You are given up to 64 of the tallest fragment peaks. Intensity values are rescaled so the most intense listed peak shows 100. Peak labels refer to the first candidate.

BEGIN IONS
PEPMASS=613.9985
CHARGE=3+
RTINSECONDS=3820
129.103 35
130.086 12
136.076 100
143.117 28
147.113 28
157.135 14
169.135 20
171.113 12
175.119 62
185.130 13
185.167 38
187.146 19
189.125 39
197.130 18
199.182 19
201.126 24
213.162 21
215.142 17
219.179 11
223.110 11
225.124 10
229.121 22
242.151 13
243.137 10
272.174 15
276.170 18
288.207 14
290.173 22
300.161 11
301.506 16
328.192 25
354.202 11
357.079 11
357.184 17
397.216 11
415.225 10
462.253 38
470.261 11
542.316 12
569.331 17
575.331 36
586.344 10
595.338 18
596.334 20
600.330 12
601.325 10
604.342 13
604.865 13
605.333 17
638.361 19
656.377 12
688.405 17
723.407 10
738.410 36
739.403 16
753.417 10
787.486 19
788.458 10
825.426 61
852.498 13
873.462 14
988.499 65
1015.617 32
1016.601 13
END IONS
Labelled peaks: 175.119 -> y1 +R | 276.170 -> y2 +T | 462.253 -> y3 +W | 575.331 -> y4 +L | 825.426 -> y6 +SY | 988.499 -> y7 +Y | 242.151 -> b2 +LQ | 357.184 -> b3 +D | 470.261 -> b4 +L | 569.331 -> b5 +V | 753.417 -> b7 +SP | 852.498 -> b8 +V | 223.110 -> y3-NH3 2+ | 225.124 -> b2-NH3 | 638.361 -> b6-H2O | 136.076 -> imm Y
Match: LQDLVSPVYSYLWTR
Match probability: 0.99
Molecular formula: C87H130N20O24; Bond coverage: 11 of 14; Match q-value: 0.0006; Measured neutral mass: 1838.974 Da; Residues the ladder does not order: L1-Q2, S6-P7, S10-Y11

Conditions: The sample originates from Homo sapiens. Sample details: material: kidney biopsy, formalin-fixed paraffin-embedded; clinical group: focal segmental glomerulosclerosis (children). Proteolysis: trypsin. For these measurements the instrument was Q Exactive HF and fragmentation was done by HCD.